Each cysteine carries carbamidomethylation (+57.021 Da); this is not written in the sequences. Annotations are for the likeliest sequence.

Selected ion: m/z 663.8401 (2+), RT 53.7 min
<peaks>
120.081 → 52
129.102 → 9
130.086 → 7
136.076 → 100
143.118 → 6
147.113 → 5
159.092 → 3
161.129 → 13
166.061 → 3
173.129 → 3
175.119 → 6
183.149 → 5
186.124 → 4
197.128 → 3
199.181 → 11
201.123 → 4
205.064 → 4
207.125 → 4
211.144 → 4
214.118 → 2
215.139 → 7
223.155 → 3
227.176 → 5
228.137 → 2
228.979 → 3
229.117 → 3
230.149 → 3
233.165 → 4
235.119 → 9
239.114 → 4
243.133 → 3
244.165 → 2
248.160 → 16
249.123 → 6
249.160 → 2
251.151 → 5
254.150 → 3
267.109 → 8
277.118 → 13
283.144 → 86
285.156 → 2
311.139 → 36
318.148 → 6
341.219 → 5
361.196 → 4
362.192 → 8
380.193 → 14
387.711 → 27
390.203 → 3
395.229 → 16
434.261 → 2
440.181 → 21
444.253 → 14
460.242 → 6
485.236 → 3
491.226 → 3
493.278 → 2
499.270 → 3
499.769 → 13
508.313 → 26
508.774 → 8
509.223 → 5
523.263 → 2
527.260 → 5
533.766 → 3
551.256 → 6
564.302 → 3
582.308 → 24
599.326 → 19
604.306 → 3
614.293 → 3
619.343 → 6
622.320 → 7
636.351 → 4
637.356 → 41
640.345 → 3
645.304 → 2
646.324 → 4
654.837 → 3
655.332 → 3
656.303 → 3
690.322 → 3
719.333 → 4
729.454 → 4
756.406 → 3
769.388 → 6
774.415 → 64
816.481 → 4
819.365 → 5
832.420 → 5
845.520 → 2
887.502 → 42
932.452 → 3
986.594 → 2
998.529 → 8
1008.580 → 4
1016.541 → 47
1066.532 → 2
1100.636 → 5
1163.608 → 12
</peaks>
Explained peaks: -
ID: unknown

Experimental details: Digestion enzyme: trypsin. Which instrument and fragmentation? Orbitrap Exploris 480 and HCD.